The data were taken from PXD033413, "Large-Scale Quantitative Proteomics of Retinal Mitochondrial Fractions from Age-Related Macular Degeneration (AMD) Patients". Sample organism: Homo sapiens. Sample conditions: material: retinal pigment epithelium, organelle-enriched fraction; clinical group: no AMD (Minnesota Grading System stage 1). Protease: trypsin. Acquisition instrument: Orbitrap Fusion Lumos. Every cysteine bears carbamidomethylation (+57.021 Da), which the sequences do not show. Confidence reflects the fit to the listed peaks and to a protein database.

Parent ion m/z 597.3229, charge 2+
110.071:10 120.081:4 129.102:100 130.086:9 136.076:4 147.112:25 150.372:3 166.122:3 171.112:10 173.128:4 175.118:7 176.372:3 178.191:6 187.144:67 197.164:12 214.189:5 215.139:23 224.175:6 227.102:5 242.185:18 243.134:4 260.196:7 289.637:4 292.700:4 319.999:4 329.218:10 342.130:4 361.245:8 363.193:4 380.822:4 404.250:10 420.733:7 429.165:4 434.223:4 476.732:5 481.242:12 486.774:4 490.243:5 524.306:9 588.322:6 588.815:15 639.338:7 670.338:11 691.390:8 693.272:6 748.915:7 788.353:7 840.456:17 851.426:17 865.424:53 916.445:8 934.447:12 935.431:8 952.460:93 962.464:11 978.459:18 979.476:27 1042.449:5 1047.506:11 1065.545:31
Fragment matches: {"y_1 +K": 147.112, "y_2 +L": 260.196, "y_3 +T": 361.245, "y_4 +Y": 524.306, "y_5 +D": 639.338, "y_7 +PE": 865.424, "y_8 +S": 952.460, "y_8^2+": 476.732, "y_9 +L": 1065.545, "b_2 +KL": 242.185, "b_3 +S": 329.218, "b_6 +PED": 670.338, "b_8 +YT": 934.447, "y_1-H2O": 129.102, "y_1-NH3": 130.086, "y_8-NH3": 935.431, "b_2-H2O": 224.175, "b_8-H2O": 916.445, "a_2": 214.189, "prec-H2O^2+": 588.322, "prec-NH3^2+": 588.815, "int. TL-CO": 187.144, "int. TL": 215.139, "int. PE": 227.102, "int. PED": 342.130, "imm(Y)": 136.076}
Sequence: KLSPEDYTLK, firm
Modifications: none
Formula: C54H88N12O18
Monoisotopic mass: 1192.6340 Da
Mass error: -2.3 ppm
Intensity explained: 67%
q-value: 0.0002
Source protein: Cathepsin D (CTSD, P07339)
Location: 348-357
Residues whose order the peaks leave open: P4-E5